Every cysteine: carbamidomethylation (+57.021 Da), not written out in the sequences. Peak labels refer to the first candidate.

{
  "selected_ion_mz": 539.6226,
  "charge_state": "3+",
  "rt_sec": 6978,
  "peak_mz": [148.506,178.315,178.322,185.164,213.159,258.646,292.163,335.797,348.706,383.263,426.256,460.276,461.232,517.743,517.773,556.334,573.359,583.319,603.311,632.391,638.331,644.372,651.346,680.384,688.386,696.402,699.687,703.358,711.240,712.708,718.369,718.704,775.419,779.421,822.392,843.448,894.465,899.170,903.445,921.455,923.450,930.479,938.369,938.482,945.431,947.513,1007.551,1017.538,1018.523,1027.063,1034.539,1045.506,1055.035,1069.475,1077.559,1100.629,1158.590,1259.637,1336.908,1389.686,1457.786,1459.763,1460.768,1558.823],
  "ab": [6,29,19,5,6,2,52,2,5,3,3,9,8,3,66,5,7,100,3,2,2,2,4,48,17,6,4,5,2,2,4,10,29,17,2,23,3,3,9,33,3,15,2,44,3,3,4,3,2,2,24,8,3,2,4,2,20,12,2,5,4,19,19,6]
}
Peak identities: 583.319 y5+; 292.163 y5++; 696.402 y6+ +I; 348.706 y6++; 638.331 y11++; 680.384 z6+; 843.448 z7+ +Y; 930.479 z8+ +S; 1045.506 z9+ +D; 1158.590 z10+ +L; 1259.637 z11+ +T; 213.159 b2+ +LV; 556.334 b5+ +ETL; 921.455 b8+ +DSY; 1034.539 b9+ +I; 460.276 c4+; 573.359 c5+ +L; 688.386 c6+ +D; 775.419 c7+ +S; 938.482 c8+ +Y; 1459.763 c13+; 1389.686 z12+H+; 903.445 b8-H2O+; 185.164 a2+; 1460.768 c13+ 13C
Best match: LVETLDSYIPDPVR (99%)
Precursor mass error: +0.1 ppm; Bond coverage: 9 of 13; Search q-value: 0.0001

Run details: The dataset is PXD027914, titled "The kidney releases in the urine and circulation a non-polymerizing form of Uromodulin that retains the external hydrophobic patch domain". Conditions of this sample: organism: Homo sapiens; method: Orbitrap Fusion Lumos, trypsin digest, EThcD. The sample was digested using trypsin. Fragmented using EThcD.